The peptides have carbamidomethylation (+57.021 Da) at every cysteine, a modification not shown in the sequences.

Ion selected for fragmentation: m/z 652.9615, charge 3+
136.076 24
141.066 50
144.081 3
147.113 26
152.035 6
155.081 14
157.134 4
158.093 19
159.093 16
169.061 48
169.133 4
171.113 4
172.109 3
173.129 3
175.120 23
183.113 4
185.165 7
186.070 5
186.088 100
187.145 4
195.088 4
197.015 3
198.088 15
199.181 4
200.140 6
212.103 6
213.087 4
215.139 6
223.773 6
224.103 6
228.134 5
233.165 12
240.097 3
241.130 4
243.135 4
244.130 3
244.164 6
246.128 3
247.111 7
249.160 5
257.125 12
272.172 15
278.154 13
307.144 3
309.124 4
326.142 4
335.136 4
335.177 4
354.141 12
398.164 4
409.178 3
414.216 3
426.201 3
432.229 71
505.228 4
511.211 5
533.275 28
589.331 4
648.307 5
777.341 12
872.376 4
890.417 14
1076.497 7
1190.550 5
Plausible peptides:
  ANAGGMAGHNWLEDTPGMK (0.99)
Mods: none; Formula: C82H125N25O27S2; Mass error: +0.4 ppm; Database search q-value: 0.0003; Source protein: non-specific serine/threonine protein kinase (SMACR_01589, A0A8S8ZWW1); Position in protein: 469-487; Taxon: Sordaria macrospora; Order not fixed by the main ion series: A1-N2, G4-H9
Explained peaks:
  147.113 y1
  155.081 internal-PG
  158.093 a2
  159.093 W immonium
  169.061 b2-NH3
  186.088 b2
  195.088 internal-GH
  215.139 internal-LE-CO
  240.097 b3-NH3
  243.135 internal-LE
  257.125 b3
  278.154 y2
  335.177 y3
  354.141 b5-NH3
  414.216 y4-H2O
  432.229 y4
  533.275 y5
  648.307 y6
  777.341 y7
  890.417 y8
  1076.497 y9
  1190.550 y10

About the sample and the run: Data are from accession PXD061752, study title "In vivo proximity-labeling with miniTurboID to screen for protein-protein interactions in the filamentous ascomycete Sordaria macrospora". Sample organism: Sordaria macrospora. Recorded for this sample: material: mycelium, biotin affinity-enriched proteins; medium: Biomalt maize medium. Protease for the digest: trypsin. Analysis was carried out on Q Exactive HF. Fragment m/z values are singly charged equivalents where a charge could be assigned, and as recorded otherwise.